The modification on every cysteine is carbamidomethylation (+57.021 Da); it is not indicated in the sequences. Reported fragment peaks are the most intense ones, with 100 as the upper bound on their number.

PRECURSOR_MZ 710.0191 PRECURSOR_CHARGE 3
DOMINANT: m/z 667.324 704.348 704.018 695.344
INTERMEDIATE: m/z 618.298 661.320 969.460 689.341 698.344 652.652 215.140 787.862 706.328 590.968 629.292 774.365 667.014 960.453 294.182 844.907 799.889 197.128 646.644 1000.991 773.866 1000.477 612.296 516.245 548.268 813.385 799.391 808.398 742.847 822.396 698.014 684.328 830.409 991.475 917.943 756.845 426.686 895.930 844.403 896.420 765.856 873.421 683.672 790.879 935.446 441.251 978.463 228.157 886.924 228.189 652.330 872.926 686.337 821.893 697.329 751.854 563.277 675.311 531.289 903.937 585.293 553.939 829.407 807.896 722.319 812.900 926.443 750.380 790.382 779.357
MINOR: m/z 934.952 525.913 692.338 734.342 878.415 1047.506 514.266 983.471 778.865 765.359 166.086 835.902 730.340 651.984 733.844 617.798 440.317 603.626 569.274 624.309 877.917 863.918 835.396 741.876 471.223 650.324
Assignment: no reliable match
Observed mass: 2127.035 Da

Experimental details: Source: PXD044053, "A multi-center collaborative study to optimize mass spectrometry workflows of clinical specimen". Derived from Homo sapiens. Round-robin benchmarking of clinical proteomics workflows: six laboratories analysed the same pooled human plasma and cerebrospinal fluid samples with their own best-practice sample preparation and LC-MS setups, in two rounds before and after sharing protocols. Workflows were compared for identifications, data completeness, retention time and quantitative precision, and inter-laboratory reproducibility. The protease here was trypsin. Fragmentation: HCD.